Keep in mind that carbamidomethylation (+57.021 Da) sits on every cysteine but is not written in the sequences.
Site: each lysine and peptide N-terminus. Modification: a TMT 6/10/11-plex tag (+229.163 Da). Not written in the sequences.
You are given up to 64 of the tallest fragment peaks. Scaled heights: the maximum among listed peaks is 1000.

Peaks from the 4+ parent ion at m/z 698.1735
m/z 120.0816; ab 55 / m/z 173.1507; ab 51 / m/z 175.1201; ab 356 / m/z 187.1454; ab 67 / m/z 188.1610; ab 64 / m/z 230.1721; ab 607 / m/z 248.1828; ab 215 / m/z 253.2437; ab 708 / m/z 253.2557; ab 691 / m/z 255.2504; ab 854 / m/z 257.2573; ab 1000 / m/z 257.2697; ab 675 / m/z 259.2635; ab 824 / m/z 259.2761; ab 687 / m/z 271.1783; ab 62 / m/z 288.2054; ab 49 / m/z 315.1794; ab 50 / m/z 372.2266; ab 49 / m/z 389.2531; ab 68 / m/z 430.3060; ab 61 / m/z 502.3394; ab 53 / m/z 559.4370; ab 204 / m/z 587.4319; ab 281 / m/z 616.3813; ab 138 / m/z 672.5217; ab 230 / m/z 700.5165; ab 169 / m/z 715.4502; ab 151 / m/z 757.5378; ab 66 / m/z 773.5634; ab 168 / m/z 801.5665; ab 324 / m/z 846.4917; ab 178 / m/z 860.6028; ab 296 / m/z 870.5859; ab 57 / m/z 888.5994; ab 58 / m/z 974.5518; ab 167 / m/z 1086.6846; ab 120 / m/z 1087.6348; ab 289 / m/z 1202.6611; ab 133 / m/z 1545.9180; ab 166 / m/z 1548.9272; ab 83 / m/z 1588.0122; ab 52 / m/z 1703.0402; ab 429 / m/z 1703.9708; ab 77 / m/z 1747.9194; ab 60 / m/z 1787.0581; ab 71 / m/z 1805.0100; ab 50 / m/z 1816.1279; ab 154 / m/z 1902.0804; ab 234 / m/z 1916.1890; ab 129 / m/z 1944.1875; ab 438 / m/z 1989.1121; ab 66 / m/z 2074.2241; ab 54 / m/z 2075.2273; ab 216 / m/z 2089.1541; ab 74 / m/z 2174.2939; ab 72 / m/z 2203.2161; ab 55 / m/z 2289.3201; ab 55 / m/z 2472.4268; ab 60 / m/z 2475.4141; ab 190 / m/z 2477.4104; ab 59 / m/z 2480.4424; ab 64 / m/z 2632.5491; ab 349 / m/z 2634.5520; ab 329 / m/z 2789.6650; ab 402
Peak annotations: y1 at 175.1201 | y2 at 288.2054 | y3 at 389.2531 | y4 at 502.3394 | y5 at 616.3813 | y6 at 715.4502 | y7 at 846.4917 | y8 at 974.5518 | y9 at 1087.6348 | y10 at 1202.6611 | y13 at 1703.9708 | y15 at 1902.0804 | y16 at 1989.1121 | b1 at 587.4319 | b2 at 700.5165 | b3 at 801.5665 | b4 at 888.5994 | b9 at 1588.0122 | b10 at 1703.0402 | b11 at 1816.1279 | b12 at 1944.1875 | b13 at 2075.2273 | b14 at 2174.2939 | y2-17 at 271.1783 | y3-17 at 372.2266 | b4-18 at 870.5859 | a1 at 559.4370 | a2 at 672.5217 | a3 at 773.5634 | a4 at 860.6028 | a12 at 1916.1890 | prec at 2789.6650 | tag ion at 230.1721
Putative peptide: KLTSPTGSKDLQMVNITLR (0.99)
PTMs: only the fixed ones
Molecular formula: C114[13C]12H220N29[15N]3O35S
Monoisotopic mass: 2788.6453 Da
Bond coverage: 15 of 18

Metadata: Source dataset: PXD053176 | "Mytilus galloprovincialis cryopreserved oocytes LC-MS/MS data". Sample species: Mytilus galloprovincialis. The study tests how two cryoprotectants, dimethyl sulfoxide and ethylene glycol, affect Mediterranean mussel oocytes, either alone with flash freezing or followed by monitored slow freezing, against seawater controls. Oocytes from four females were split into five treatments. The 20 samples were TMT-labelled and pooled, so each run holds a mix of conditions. Experimental condition: material: oocytes; multiplexed conditions: seawater control, DMSO 1.5 M, ethylene glycol 1.5 M, each cryoprotectant with flash freezing or monitored slow freezing; fraction: 8. Cleaved with trypsin. The measurements were made on LTQ Orbitrap Elite.